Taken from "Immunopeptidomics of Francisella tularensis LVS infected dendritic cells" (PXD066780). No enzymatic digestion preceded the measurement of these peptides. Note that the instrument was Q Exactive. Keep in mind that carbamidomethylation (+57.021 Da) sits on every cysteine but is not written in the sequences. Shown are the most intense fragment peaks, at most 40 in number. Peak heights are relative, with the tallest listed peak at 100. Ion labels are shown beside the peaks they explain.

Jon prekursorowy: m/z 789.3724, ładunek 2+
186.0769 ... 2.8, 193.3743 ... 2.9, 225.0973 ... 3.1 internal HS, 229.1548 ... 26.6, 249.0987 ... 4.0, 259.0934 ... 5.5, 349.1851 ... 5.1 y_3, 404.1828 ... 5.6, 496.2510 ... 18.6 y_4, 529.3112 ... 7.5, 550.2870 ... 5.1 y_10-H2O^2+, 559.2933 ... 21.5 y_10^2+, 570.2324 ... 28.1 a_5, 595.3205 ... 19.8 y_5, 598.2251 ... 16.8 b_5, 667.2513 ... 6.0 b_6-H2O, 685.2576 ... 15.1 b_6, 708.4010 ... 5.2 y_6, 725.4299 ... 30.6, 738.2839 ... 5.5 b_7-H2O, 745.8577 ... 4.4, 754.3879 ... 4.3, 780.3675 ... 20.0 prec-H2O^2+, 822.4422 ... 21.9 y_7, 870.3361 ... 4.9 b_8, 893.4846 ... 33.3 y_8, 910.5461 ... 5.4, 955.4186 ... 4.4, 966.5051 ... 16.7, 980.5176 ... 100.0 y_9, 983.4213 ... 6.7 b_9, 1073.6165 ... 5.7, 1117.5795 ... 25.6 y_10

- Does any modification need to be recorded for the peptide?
  Yes, namely cyclisation to pyroglutamate on the N-terminus.

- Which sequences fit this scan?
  {"[Gln->pyro-Glu]-QDAYHSANLVFSRS": "99%"}